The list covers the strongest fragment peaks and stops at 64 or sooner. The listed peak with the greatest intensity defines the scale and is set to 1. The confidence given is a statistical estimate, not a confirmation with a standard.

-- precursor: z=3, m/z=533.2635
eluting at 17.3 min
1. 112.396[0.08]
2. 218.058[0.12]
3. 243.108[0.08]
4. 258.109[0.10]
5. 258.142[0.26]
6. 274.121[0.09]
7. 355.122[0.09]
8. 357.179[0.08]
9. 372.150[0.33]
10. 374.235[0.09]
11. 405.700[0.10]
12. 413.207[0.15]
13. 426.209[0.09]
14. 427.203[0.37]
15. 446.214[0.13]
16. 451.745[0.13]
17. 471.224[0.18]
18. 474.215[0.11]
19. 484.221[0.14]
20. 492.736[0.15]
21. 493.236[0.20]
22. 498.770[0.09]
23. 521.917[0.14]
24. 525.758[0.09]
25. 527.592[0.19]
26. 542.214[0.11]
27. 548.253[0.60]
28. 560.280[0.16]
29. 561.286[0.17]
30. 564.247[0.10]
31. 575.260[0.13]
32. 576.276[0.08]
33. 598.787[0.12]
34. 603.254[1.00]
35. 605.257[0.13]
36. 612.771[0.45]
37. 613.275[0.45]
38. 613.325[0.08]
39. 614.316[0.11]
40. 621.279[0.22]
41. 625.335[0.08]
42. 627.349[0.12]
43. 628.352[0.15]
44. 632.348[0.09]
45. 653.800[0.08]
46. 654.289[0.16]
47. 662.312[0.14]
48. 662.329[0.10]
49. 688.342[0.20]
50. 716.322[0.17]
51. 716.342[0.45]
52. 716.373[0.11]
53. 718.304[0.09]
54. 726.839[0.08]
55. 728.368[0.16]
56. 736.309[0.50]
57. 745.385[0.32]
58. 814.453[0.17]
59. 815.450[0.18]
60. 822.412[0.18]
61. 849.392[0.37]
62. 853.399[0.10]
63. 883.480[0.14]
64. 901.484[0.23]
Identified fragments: b4 (603.254); b8++ (548.253); b9++ iso1 (613.275); b9++ (612.771); b5 (716.342); b6++ (427.203); internal NQE (372.150); y6 (745.385); y2-NH3 (258.142); a5 (688.342); precursor-NH3+++ (527.592); y6-NH3 (728.368); b10++ (662.312); b7++ (484.221); a3 (446.214); a4 (575.260); b3 (474.215); y5-NH3 (614.316); b6 (853.399); internal QE (258.109); y3 (374.235); y5-H2O (613.325); b10-NH3++ (653.800); internal QEV (357.179); internal NQ (243.108)
Interpretation: (cam)-RMEELHNQEVQK
Conf.: 0.60
Alternatives: RM(cam)EELHNQEVQK - 0.05
The peaks do not settle the modification site.
Observed mass: 1596.769 Da

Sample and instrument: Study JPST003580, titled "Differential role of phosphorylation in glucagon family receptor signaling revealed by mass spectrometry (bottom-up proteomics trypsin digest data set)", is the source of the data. Species: Homo sapiens. The sample: strain: FreeStyle 293-F; material: cells; treatment: biotinylated GCGR agonist; dose: 1 µM; time: 10 min. The peptides result from digestion with trypsin.